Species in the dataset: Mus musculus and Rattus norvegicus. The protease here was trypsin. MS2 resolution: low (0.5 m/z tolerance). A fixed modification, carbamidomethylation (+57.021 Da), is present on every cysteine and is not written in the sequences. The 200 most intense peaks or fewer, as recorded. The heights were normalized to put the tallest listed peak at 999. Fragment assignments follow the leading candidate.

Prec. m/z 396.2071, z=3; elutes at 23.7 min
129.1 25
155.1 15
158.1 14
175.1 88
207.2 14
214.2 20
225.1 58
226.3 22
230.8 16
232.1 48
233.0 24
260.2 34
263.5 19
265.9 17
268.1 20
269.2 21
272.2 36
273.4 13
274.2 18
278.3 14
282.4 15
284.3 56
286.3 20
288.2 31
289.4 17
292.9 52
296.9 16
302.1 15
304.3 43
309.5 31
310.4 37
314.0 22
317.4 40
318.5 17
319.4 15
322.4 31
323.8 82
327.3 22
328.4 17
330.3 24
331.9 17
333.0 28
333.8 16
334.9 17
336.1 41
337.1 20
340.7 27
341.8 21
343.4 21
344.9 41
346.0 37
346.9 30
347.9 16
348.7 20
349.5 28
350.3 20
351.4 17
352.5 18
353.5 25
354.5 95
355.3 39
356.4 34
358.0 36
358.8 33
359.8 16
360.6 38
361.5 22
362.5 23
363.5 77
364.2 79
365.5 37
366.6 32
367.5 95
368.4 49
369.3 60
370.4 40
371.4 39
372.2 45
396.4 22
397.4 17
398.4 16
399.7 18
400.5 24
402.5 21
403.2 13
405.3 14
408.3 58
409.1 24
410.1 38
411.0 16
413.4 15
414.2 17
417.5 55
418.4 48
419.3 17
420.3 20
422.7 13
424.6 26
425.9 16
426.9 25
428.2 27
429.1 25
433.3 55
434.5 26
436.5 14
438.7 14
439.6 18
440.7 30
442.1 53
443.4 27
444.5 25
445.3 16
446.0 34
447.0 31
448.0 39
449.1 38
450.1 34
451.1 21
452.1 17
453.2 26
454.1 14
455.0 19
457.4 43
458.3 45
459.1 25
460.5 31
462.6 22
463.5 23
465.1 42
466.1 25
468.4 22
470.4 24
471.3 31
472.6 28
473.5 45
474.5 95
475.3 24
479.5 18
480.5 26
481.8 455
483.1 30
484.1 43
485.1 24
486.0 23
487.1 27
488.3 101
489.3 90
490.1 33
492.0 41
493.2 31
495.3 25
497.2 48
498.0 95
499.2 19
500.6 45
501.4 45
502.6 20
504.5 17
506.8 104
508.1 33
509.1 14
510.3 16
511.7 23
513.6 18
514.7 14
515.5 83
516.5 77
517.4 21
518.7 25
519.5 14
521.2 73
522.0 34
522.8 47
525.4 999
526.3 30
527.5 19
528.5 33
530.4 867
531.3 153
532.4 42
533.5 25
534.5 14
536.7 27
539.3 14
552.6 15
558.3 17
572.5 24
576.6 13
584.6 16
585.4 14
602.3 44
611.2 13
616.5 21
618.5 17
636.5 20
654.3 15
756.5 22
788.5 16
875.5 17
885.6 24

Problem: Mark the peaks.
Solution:
y9^2+	525.4
y8^2+	481.8
b9^2+	506.8
y4	488.3
b9-H2O^2+	498.0
y1	175.1
b2	225.1
b3	372.2
y5	602.3
y2	304.3

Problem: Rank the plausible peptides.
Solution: HSFGRNALER (almost certain, 99%)

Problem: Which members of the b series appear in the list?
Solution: b2, b3 and b9.

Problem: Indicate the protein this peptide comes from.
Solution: Gamma-aminobutyric acid receptor subunit beta-2 (Gabrb2, P63137, Mus musculus), residues 449 to 458; number of other genes with the same peptide: 1.

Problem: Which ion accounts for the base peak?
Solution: The peak at m/z 525.4 is the ion y9^2+, which here means the last 9 residues (SFGRNALER), charge 2+.